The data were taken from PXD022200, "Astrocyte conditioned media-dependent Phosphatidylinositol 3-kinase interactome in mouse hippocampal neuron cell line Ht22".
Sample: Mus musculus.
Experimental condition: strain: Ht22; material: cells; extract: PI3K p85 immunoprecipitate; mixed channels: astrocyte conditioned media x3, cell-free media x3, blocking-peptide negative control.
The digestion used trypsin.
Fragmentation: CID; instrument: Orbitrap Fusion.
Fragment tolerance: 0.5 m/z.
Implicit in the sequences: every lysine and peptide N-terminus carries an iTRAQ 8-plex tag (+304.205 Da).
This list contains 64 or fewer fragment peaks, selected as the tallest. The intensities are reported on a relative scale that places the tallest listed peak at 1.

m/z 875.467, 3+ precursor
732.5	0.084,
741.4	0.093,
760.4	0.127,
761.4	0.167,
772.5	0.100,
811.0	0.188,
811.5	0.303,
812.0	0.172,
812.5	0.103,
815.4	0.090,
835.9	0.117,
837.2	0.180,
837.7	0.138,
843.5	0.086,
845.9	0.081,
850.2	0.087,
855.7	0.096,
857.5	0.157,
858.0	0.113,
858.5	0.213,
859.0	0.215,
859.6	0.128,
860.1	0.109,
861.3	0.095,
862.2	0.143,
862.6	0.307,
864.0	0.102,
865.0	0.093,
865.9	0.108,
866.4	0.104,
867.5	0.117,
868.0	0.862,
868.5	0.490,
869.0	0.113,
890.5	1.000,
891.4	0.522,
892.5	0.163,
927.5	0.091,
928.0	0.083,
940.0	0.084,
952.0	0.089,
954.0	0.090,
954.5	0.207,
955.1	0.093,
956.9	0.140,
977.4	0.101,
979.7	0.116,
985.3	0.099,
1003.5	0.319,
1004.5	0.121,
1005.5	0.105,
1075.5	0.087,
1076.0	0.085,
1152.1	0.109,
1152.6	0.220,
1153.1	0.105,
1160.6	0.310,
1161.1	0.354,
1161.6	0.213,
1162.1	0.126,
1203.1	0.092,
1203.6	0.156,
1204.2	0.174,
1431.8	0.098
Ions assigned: y7 890.5, y11 2+ 811.5, y15 2+ 1075.5, b4 741.4, b6 1003.5, b10 2+ 868.0, b15 2+ 1152.1, y7 M+1 891.4, b6 M+1 1004.5
Likeliest peptide: GLHEFDALKDPEVNEFR
Confidence: good
Other possibilities: none found
Chemical formula: C104[13C]14H182N30[15N]2O35
Calculated mass: 2623.3856 Da
Stretches of unproven order: G1-L2, H3-E4, F5-D6, A7-D10, P11-E15, F16-R17